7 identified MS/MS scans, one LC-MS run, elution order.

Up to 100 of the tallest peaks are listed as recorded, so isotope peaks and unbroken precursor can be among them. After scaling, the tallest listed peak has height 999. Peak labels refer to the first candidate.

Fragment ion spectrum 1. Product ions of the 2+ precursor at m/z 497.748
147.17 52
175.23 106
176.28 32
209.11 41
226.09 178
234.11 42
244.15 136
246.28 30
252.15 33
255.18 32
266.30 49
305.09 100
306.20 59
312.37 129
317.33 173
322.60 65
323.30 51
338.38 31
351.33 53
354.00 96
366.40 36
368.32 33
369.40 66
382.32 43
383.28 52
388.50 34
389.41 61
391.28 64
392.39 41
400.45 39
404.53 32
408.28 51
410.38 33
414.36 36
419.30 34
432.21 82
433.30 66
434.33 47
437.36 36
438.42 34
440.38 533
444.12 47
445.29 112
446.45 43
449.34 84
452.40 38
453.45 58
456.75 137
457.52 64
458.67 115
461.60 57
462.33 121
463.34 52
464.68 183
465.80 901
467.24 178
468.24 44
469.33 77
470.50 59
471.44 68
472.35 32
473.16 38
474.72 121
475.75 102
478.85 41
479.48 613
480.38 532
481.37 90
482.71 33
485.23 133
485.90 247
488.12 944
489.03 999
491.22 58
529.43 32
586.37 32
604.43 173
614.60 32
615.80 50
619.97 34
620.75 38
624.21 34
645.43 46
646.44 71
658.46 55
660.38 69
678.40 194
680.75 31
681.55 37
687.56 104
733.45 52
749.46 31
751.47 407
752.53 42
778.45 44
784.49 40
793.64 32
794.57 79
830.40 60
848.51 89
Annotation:
147.17	y1
246.28	y2
317.33	y3
432.21	y4
604.43	y6
751.47	y7
440.38	y8²⁺
244.15	b2
391.28	b3
678.40	b6
749.46	b7
848.51	b8
414.36	y4-H2O
586.37	y6-H2O
733.45	y7-H2O
660.38	b6-H2O
489.03	p-H2O²⁺
752.53	y7 M+1
What it could be: {"DKM(ox)TADAVK": "99%"}
Precursor neutral mass: 993.481 Da

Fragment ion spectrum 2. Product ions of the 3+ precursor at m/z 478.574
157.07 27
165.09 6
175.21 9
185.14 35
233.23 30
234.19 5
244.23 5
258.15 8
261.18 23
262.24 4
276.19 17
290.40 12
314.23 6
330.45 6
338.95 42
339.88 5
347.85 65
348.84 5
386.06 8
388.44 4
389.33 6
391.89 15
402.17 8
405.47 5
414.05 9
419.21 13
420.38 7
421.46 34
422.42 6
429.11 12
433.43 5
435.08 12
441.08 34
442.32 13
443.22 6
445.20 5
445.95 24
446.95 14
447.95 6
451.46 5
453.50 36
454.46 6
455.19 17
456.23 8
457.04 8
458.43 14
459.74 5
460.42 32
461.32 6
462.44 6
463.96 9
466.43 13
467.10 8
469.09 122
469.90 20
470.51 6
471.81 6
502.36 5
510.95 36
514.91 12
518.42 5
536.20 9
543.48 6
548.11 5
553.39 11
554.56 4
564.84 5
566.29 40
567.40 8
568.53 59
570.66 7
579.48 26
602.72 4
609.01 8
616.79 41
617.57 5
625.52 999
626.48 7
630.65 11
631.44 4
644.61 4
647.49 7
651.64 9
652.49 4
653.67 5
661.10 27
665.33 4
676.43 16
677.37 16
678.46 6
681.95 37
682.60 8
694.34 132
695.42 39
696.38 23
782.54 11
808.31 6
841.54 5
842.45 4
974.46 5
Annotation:
510.95	y9²⁺
568.53	y10²⁺
625.52	y11²⁺
681.95	y12²⁺
185.14	b2
157.07	a2
What it could be: {"ALNDASSKELEEK": "99%"}
Precursor neutral mass: 1432.700 Da

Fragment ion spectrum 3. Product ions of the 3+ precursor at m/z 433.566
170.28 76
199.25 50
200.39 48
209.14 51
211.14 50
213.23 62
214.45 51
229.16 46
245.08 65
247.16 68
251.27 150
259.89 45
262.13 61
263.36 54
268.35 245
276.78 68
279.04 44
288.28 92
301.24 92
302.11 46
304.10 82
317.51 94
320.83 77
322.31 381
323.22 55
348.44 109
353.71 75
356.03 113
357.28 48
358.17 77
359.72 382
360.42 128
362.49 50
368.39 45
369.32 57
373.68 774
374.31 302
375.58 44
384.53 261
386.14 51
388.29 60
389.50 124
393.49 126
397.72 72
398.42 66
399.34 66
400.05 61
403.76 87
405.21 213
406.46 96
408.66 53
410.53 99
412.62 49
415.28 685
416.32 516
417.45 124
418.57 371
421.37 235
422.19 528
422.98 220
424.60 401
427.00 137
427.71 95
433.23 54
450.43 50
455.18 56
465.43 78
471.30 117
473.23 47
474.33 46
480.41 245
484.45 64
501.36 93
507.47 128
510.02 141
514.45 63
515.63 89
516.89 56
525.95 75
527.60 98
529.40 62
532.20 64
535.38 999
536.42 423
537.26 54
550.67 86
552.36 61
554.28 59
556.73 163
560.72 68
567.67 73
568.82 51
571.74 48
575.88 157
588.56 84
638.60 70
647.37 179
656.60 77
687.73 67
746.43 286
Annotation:
322.31	y2
421.37	y3
535.38	y4
374.31	y6²⁺
507.47	y8²⁺
229.16	b2
415.28	b4
552.36	b5
427.71	p-H2O³⁺
536.42	y4 M+1
What it could be: {"EVGEHLVNVFR": "99%"}
Precursor neutral mass: 1297.676 Da

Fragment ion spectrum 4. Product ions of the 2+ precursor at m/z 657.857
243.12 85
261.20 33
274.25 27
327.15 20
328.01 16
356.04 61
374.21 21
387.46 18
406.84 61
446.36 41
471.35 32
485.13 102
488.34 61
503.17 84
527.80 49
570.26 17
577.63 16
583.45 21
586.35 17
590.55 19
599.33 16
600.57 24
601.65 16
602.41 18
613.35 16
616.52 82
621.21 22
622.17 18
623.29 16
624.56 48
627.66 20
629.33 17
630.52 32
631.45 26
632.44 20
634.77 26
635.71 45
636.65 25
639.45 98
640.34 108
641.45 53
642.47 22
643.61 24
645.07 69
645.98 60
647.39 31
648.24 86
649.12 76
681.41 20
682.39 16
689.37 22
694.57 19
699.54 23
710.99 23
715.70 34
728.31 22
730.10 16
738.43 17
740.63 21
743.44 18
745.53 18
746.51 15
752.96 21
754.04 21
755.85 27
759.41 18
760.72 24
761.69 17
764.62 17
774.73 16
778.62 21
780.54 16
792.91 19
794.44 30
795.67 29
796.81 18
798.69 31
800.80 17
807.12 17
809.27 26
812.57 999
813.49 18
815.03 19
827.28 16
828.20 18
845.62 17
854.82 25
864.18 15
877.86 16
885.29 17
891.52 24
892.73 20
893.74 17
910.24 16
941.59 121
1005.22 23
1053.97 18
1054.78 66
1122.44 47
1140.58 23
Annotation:
274.25	y2
488.34	y4
616.52	y5
812.57	y7
941.59	y8
1054.78	y9
261.20	b2
374.21	b3
503.17	b4
699.54	b6
1140.58	b10
243.12	b2-H2O
485.13	b4-H2O
681.41	b6-H2O
813.49	y7 M+1
What it could be: {"EMLEPVQTLVR": "99%"}
Precursor neutral mass: 1313.699 Da

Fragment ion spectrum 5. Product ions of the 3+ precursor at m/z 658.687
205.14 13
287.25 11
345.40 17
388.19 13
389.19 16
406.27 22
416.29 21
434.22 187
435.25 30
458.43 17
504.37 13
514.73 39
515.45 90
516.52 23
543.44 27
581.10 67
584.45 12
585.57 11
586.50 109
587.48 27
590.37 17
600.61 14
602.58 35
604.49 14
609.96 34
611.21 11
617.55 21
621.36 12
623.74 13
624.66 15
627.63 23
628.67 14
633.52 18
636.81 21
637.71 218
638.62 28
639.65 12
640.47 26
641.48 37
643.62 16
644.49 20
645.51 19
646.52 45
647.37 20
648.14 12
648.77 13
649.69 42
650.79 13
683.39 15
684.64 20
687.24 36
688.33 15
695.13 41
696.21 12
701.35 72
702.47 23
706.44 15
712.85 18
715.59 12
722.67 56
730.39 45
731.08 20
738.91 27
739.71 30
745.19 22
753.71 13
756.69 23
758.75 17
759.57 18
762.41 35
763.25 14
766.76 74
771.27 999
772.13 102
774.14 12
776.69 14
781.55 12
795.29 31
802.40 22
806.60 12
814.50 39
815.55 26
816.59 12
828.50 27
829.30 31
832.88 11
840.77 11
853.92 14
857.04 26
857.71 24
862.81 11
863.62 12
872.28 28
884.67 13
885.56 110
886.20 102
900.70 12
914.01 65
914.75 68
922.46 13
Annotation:
515.45	y5
586.50	y6
756.69	y8
581.10	y11²⁺
637.71	y12²⁺
722.67	y14²⁺
771.27	y15²⁺
828.50	y16²⁺
857.04	y17²⁺
434.22	b5
701.35	b8
814.50	b9
695.13	b14²⁺
640.47	y7-NH3
416.29	b5-H2O
885.56	y18²⁺ or y9-H2O
435.25	b5 M+1
516.52	y5 M+1
587.48	y6 M+1
702.47	b8 M+1
What it could be: {"FGGGDPAVLKEM(ox)VAAGLLGR": "99%"}
Precursor neutral mass: 1973.039 Da

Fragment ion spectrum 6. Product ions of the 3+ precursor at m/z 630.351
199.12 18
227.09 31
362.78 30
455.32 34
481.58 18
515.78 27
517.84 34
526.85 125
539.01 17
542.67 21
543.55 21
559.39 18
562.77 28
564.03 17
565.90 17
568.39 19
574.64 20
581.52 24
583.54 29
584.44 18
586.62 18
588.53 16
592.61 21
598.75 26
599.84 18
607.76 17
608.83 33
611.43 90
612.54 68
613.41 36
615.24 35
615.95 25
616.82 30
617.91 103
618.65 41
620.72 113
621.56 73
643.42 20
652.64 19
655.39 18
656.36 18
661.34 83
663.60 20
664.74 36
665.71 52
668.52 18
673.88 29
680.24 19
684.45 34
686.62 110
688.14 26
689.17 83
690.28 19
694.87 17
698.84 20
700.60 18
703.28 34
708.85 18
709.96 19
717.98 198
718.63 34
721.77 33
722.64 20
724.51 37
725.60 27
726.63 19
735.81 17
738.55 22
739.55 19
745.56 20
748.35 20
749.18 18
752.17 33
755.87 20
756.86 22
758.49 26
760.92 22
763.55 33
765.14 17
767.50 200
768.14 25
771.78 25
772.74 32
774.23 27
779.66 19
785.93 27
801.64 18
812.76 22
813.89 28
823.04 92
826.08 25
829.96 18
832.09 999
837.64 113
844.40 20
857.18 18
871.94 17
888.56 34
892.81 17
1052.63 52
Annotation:
1052.63	y10
526.85	y10²⁺
583.54	y11²⁺
661.34	y12²⁺
717.98	y13²⁺
767.50	y14²⁺
832.09	y15²⁺
888.56	y16²⁺
227.09	b2
455.32	b4
724.51	b6
837.64	b7
823.04	y15-H2O²⁺
What it could be: {"LLEVIRIPATSDATFDK": "99%"}
Precursor neutral mass: 1888.031 Da

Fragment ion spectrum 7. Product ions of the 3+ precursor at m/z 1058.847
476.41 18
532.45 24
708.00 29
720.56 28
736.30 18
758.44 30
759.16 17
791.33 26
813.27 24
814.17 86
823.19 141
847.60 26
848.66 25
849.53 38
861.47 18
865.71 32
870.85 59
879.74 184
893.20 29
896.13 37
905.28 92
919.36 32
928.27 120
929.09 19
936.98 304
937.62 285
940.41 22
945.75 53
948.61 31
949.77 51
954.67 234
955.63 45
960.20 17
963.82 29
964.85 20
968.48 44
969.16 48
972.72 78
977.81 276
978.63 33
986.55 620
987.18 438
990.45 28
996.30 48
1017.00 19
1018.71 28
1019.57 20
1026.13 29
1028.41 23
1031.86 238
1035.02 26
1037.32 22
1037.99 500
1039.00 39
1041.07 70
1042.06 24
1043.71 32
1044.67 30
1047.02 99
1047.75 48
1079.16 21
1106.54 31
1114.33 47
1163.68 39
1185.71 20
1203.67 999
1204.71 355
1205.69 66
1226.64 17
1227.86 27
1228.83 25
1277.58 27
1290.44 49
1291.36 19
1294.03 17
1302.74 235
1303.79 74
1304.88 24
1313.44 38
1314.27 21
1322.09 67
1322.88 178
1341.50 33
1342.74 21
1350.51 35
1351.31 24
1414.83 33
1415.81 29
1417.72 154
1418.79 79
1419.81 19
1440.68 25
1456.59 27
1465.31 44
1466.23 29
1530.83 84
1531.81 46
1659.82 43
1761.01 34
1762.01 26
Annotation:
720.56	y6
849.53	y7
948.61	y8
1106.54	y10
1203.67	y11
1302.74	y12
1417.72	y13
1530.83	y14
1659.82	y15
1761.01	y16
532.45	b6
905.28	b9
1277.58	b13
823.19	b16²⁺
879.74	b17²⁺
936.98	b18²⁺
986.55	b19²⁺
1035.02	b20²⁺
1163.68	b23²⁺
814.17	b16-H2O²⁺
928.27	b18-H2O²⁺ or b27-H2O³⁺
1204.71	y11 M+1
1303.79	y12 M+1
1418.79	y13 M+1
1531.81	y14 M+1
1762.01	y16 M+1
What it could be: {"STGTGKPM(ox)EITGTHTEIDVPSAVEMITEAR": "99%"}
Precursor neutral mass: 3173.519 Da

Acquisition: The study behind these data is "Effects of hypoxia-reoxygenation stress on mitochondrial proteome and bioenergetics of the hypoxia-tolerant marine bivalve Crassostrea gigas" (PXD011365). Biological source: Magallana gigas. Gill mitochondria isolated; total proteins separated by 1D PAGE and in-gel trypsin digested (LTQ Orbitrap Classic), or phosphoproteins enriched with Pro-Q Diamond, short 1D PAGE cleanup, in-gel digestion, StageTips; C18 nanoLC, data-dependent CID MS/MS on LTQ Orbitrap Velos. Conditions of this sample: material: gill mitochondria. The digesting enzyme was trypsin. Ions fragmented via CID. Expect fragment mass errors of up to 0.5 m/z.